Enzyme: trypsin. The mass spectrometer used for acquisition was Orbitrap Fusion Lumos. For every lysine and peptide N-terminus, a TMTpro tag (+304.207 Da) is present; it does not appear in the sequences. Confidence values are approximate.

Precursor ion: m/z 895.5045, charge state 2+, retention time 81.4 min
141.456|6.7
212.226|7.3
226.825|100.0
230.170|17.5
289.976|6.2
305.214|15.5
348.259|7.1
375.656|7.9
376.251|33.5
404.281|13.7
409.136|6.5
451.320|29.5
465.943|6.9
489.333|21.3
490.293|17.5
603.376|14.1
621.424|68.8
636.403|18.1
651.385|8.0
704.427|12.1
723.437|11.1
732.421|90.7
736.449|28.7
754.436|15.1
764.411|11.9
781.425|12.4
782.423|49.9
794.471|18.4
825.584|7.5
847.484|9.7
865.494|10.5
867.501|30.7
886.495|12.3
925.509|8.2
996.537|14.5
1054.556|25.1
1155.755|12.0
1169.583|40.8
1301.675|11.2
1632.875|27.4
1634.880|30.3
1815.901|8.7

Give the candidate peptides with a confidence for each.
AIFSAMEN(+0.98)GLK (confidence 99%)

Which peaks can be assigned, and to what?
305.214: tag ion | 348.259: a1 | 376.251: b1 | 451.320: y1 | 489.333: b2 | 621.424: y3 | 636.403: b3 | 723.437: b4 | 736.449: y4 | 794.471: b5 | 847.484: y5-H2O | 865.494: y5 | 886.495: precursor-H2O 2+ | 925.509: b6 | 996.537: y6 | 1054.556: b7 | 1169.583: b8 | 1301.675: y9

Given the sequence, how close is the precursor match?
Theory gives m/z 895.5043; the error is then +0.2 ppm.

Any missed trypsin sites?
The peptide contains none.

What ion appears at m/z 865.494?
The peak at m/z 865.494 is assigned to y5, which represents the last 5 residues (ENGLK), charge 1+.